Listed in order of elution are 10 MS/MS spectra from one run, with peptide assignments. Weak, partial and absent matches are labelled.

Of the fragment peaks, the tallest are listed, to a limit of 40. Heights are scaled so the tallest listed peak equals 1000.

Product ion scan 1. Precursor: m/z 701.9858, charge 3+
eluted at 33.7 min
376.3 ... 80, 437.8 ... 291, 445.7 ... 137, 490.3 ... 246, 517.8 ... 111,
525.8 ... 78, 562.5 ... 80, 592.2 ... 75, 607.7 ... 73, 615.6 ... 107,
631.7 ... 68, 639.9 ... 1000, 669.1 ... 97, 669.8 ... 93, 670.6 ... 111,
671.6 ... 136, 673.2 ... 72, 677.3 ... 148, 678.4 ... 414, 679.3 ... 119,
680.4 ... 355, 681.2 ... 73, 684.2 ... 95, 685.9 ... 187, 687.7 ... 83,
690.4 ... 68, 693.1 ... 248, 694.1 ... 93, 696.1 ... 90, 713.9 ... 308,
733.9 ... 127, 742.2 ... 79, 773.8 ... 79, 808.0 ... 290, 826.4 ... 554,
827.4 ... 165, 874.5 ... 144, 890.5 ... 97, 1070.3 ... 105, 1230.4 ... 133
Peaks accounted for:
376.3,y1 +K(tmt)
490.3,y2 +N
678.4,y4 +GM
874.5,y6 +PV
437.8,y6(2+)
517.8,y7(2+) +C(cam)
639.9,y9(2+) +PM(ox)
826.4,b7
1070.3,b9 +PM(ox)
1230.4,b10 +C(cam)
615.6,b10(2+)
713.9,b12(2+) +PV
742.2,b13(2+) +G
808.0,b14(2+) +M
827.4,b7+i
Candidates, best first:
1) HSQTDQEPM(ox)C(cam)PVGMNK(tmt) [0.45]
2) HSQTDQEP(ox)MC(cam)PVGMNK(tmt) [0.40]
Protein match: Collagen alpha-2(IV) chain (COL4A2, P08572)
Position in protein: 1495-1510
Organism: Homo sapiens

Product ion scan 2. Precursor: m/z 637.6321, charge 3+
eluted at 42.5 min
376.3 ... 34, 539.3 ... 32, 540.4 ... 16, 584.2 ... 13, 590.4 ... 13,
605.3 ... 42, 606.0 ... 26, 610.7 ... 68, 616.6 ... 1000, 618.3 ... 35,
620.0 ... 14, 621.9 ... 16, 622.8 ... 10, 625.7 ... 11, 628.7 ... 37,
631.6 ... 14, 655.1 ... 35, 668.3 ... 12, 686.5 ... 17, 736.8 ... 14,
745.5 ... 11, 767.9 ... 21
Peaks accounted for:
376.3,y1 +K(tmt)
539.3,y2 +Y
606.0,y7(2+)
Candidates, best first:
1) NNEPVM(ox)YTYDEYK(tmt) [0.30]
2) NNEP(ox)VMYTYDEYK(tmt) [0.15]
3) anything else [0.55]

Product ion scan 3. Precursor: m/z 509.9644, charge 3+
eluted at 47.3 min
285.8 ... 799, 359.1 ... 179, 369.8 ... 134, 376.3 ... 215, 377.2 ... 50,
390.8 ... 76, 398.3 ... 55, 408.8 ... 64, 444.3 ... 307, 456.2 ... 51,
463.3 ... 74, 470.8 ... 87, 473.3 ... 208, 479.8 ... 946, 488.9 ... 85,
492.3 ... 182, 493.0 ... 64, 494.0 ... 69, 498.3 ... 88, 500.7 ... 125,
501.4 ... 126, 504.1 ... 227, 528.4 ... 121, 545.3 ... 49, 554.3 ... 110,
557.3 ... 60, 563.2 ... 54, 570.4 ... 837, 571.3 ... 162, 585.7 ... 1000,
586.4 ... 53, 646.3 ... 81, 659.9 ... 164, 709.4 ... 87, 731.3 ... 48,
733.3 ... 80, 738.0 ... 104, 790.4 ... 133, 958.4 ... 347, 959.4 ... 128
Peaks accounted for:
376.3,y1 +K(tmt)
473.3,y2 +P
570.4,y3 +P
285.8,y3(2+)
369.8,y5(2+) +PA
398.3,y6(2+) +G
585.7,y10(2+)
359.1,b1 +(tmt)-Q(deam)
646.3,b4 +TSV
733.3,b5 +S
790.4,b6 +G
444.3,b7(2+) +P
958.4,b8 +A
479.8,b8(2+)
528.4,b9(2+) +P
456.2,y2-17
470.8,b8-18(2+)
504.1,prec-18(3+)
377.2,y1+i
571.3,y3+i
959.4,b8+i
Candidates, best first:
1) (tmt)-Q(deam)TSVSGPAPPK(tmt) [0.99]
Protein match: Synapsin-1 (SYN1, P17600)
Position in protein: 566-576
Organism: Homo sapiens

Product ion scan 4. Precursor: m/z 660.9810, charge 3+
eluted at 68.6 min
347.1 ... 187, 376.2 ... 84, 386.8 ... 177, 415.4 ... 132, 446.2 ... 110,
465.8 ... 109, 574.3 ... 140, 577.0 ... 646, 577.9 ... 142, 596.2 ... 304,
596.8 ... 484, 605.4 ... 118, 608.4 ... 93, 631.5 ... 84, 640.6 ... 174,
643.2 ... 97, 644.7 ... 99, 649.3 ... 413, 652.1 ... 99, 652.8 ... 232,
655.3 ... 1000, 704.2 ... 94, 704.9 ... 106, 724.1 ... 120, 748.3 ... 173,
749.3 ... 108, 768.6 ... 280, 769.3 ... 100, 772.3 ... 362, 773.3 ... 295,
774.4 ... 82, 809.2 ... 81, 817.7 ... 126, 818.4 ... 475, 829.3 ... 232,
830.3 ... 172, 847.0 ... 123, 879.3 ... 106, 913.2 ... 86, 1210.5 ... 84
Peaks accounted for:
347.1,y3 +GDR
446.2,y4 +V
574.3,y6 +GA
772.3,y8 +PT
386.8,y8(2+)
829.3,y9 +G
415.4,y9(2+)
465.8,y10(2+) +T
748.3,b5
879.3,b6 +M
577.0,b9(2+) +GN(deam)T
605.4,b10(2+) +G
704.2,b12(2+) +PT
768.6,b14(2+) +GA
817.7,b15(2+) +V
608.4,y13-18(2+)
596.2,b10-18(2+)
644.7,b11-18(2+)
655.3,prec-18(3+)
749.3,b5+i
Candidates, best first:
1) (tmt)-GEQGFMGN(deam)TGPTGAVGDR [0.80]
2) (tmt)-GEQ(deam)GFMGNTGPTGAVGDR [0.05]
3) anything else [0.15]
Protein match: Collagen alpha-2(IV) chain (COL4A2, P08572)
Position in protein: 1350-1367
Organism: Homo sapiens

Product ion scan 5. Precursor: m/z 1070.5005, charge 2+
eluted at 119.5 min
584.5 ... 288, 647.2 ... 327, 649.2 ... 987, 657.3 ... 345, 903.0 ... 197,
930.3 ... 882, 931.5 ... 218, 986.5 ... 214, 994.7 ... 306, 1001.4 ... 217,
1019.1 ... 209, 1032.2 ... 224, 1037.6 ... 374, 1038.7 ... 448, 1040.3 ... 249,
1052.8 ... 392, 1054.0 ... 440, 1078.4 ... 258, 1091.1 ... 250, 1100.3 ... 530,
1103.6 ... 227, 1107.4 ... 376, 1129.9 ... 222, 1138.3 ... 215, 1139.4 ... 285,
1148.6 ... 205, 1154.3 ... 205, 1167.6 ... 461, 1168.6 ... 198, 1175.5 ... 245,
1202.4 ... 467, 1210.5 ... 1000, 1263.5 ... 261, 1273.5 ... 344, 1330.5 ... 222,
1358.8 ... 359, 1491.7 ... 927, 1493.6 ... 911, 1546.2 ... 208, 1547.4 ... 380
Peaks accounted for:
649.2,y5
1040.3,y8 +YLD
1139.4,y9 +V
1210.5,y10 +A
1493.6,y13 +PAD
647.2,b3 +(tmt)-AWC(cam)
930.3,b6 +PAD
1001.4,b7 +A
1100.3,b8 +V
1263.5,b9 +Y
1491.7,b11 +LD
931.5,b6+i
Candidates, best first:
1) (tmt)-AWC(cam)PADAVYLDSEEER [0.85]
2) anything else [0.15]
Protein match: Protein-glutamine gamma-glutamyltransferase 2 (TGM2, P21980)
Position in protein: 141-156
Organism: Homo sapiens

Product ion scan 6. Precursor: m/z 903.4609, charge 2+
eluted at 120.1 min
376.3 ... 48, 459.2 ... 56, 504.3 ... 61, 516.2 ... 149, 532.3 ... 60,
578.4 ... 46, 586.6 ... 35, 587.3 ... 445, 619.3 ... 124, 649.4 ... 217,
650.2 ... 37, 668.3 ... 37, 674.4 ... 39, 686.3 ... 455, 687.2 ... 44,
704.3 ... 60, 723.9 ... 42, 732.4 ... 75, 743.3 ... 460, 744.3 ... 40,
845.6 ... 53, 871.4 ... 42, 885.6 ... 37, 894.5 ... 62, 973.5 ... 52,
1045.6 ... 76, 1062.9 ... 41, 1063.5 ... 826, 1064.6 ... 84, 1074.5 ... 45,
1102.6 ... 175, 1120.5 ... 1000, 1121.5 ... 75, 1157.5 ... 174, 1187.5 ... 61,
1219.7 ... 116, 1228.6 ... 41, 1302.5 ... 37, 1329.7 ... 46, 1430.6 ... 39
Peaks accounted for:
376.3,y1 +K(tmt)
504.3,y2 +Q
619.3,y3 +D
732.4,y4 +I
845.6,y5 +L
973.5,y6 +Q
1102.6,y7 +E
1329.7,y9 +NL
704.3,b6
1074.5,b9 +EQL
1187.5,b10 +I
1302.5,b11 +D
1430.6,b12 +Q
459.2,b4-18
686.3,b6-18
894.5,prec-18(2+)
Candidates, best first:
1) M(ox)EAENLEQLIDQK(tmt) [0.99]
Protein match: Laminin subunit gamma-1 (LAMC1, P11047)
Position in protein: 1291-1303
Organism: Homo sapiens

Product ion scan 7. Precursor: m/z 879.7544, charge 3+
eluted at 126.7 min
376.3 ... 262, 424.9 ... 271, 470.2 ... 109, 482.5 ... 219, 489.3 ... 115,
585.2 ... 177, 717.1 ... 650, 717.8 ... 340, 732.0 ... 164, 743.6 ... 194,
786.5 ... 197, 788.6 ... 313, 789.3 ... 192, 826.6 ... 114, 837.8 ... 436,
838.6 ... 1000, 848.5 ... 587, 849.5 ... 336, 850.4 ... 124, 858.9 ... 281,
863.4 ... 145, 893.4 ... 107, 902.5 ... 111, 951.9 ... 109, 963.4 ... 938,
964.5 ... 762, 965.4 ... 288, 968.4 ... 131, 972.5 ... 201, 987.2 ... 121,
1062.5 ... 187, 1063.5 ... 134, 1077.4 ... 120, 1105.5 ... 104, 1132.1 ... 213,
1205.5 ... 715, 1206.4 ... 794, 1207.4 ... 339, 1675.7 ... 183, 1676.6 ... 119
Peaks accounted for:
376.3,y1 +K(tmt)
489.3,y2 +I
848.5,y5 +PDM(ox)
424.9,y5(2+)
963.4,y6 +D
482.5,y6(2+)
1062.5,y7 +V
717.1,y10(2+) +PC(cam)L
1205.5,b7
732.0,b9(2+) +PC(cam)
788.6,b10(2+) +L
837.8,b11(2+) +V
849.5,y5+i
1063.5,y7+i
Candidates, best first:
1) (tmt)-Q(deam)WQC(cam)DQEPC(cam)LVDPDM(ox)IK(tmt) [0.30]
2) (tmt)-Q(deam)WQC(cam)DQEPC(cam)LVDP(ox)DMIK(tmt) [0.25]
3) (tmt)-QWQC(cam)DQ(deam)EPC(cam)LVDPDM(ox)IK(tmt) [0.20]
4) (tmt)-QWQ(deam)C(cam)DQEPC(cam)LVDPDM(ox)IK(tmt) [0.15]
Protein match: Tubulointerstitial nephritis antigen-like (TINAGL1, Q9GZM7)
Position in protein: 132-148
Organism: Homo sapiens

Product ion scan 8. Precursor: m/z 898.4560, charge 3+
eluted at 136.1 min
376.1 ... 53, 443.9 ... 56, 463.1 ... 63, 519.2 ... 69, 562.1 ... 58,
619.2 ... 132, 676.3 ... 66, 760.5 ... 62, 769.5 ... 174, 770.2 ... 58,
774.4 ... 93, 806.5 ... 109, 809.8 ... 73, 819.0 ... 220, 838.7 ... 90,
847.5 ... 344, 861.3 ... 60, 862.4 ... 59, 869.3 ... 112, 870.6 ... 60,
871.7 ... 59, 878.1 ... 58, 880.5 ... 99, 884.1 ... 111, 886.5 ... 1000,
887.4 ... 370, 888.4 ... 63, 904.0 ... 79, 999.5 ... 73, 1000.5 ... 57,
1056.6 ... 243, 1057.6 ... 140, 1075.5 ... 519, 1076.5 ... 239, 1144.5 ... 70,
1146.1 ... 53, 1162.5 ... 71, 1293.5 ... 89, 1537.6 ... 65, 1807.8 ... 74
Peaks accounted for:
676.3,y5
886.5,y7 +PL
443.9,y7(2+)
999.5,y8 +I
1056.6,y9 +G
774.4,b5
861.3,b6 +S
1075.5,b8 +DV
1162.5,b9 +S
1293.5,b10 +M
1537.6,b12 +DE
769.5,b12(2+)
819.0,b13(2+) +V
847.5,b14(2+) +G
904.0,b15(2+) +I
869.3,y7-17
760.5,b12-18(2+)
838.7,b14-18(2+)
887.4,y7+i
1000.5,y8+i
1057.6,y9+i
1076.5,b8+i
Candidates, best first:
1) (tmt)-STQDLSDVSMDEVGIPLRN(deam)TER selected as M+1 [0.90]
Protein match: Sorbin and SH3 domain-containing protein 1 (SORBS1, Q9BX66)
Position in protein: 369-390
Organism: Homo sapiens

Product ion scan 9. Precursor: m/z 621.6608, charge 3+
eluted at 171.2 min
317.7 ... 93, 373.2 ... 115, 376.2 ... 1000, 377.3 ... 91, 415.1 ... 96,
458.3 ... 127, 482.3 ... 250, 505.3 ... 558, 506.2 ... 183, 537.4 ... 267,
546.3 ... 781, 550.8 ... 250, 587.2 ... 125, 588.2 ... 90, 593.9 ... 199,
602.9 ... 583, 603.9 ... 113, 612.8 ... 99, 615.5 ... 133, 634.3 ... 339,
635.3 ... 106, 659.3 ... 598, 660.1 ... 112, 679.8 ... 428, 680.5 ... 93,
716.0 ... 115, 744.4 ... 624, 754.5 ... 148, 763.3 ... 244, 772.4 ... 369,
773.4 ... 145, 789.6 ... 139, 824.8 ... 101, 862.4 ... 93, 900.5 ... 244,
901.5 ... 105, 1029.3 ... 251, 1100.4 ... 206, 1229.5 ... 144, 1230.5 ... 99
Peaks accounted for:
376.2,y1 +K(tmt)
505.3,y2 +E
634.3,y3 +E
317.7,y3(2+)
763.3,y4 +E
482.3,y6(2+) +EA
602.9,y8(2+) +LQ
789.6,y11(2+) +EML
824.8,y12(2+) +A
415.1,b4
772.4,b7 +MLL
900.5,b8 +Q
1100.4,b10 +EA
550.8,b10(2+)
1229.5,b11 +E
679.8,b12(2+) +E
744.4,b13(2+) +E
537.4,y7-18(2+)
593.9,y8-18(2+)
716.0,y10-18(2+)
546.3,b5 or y7(2+)
659.3,b6 or y9(2+)
377.3,y1+i
506.2,y2+i
635.3,y3+i
773.4,b7+i
901.5,b8+i
1230.5,b11+i
Candidates, best first:
1) TLAEMLLQEAEEEK(tmt) [0.99]
Protein match: Olfactomedin-like protein 1 (OLFML1, Q6UWY5)
Position in protein: 118-131
Organism: Homo sapiens

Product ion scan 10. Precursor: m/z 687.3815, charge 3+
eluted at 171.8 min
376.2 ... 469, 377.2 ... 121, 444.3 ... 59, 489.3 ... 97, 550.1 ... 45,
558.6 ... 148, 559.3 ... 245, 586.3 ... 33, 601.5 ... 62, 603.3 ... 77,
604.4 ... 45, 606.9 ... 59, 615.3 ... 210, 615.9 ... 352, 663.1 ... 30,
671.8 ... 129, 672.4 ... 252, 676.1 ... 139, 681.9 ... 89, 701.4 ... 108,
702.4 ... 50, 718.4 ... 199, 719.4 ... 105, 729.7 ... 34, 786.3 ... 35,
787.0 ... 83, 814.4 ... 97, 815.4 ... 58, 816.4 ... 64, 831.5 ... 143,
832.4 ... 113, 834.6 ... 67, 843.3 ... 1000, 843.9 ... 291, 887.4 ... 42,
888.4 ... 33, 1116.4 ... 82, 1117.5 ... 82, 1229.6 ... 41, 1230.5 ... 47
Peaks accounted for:
376.2,y1 +K(tmt)
489.3,y2 +L
603.3,y3 +N
718.4,y4 +N(deam)
831.5,y5 +L
559.3,b3 +(tmt)-DTL
816.4,b5 +QE
887.4,b6 +A
1116.4,b8 +ND
558.6,b8(2+)
1229.6,b9 +I
615.3,b9(2+)
671.8,b10(2+) +L
786.3,b12(2+) +N(deam)N
843.3,b13(2+) +L
586.3,y3-17
701.4,y4-17
814.4,y5-17
377.2,y1+i
702.4,y4-17+i
719.4,y4+i
815.4,y5-17+i
Candidates, best first:
1) (tmt)-DTLQEANDILN(deam)NLK(tmt) [0.70]
2) (tmt)-DTLQEANDILNN(deam)LK(tmt) [0.25]
Protein match: Laminin subunit gamma-1 (LAMC1, P11047)
Position in protein: 1358-1371
Organism: Homo sapiens

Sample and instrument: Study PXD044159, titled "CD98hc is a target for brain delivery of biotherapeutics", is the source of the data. The sample derives from Homo sapiens. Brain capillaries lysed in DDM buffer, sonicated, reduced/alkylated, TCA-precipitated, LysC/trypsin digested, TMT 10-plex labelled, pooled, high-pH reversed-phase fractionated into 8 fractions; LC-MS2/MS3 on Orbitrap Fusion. Digestion of the proteins employed trypsin. Acquired on Orbitrap Fusion with CID. Fragment m/z values are accurate only to about 0.5.